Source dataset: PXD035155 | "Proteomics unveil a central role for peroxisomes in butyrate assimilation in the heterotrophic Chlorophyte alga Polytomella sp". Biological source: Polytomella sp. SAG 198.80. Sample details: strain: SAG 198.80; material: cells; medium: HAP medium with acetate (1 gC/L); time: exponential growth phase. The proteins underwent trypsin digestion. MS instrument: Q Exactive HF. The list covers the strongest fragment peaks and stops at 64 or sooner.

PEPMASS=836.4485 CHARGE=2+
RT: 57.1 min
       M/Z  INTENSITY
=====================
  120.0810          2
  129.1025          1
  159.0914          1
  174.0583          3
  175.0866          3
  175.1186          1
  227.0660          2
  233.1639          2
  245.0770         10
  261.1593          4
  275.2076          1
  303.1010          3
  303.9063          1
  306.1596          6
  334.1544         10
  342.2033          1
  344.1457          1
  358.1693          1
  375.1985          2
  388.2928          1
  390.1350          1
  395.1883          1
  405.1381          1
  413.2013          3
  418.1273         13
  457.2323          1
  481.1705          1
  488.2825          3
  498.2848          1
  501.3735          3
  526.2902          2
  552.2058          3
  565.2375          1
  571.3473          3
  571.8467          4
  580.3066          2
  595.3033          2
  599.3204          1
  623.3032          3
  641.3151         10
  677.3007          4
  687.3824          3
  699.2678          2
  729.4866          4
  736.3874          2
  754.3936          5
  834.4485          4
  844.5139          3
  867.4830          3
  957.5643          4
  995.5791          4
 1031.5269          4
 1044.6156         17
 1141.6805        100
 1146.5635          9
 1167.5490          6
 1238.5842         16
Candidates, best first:
- (+42.01)-MEDLPSLDLDLLKK: secure
Chemical formula: C74H126N16O25S
Calculated mass: 1670.8801 Da
Matched intensity: 57%
Backbone bonds with an ion: 9 of 13
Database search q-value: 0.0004
From protein: Eukaryotic translation initiation factor 2 subunit beta (PPAR00522_LOCUS9872, A0A7S0V415)
Location: 1-14
Neutral mass: 1670.882 Da
Annotation: y2 = 275.21 | y3 = 388.29 | y4 = 501.37 | y6 = 729.49 | y7 = 844.51 | y10 = 1141.68 | y10++ = 571.35 | b1 = 174.06 | b2 = 303.10 | b3 = 418.13 | y1-H2O = 129.10 | b13-H2O++ = 754.39 | a3 = 390.14 | int ED-H2O = 227.07 | int ED = 245.08 | int LDL = 342.20 | int DLD = 344.15 | int DLPS = 413.20 | int LDLD = 457.23 | int PSLDL = 526.29 | int PSLDLD = 641.32 | y10++ M+1 = 571.85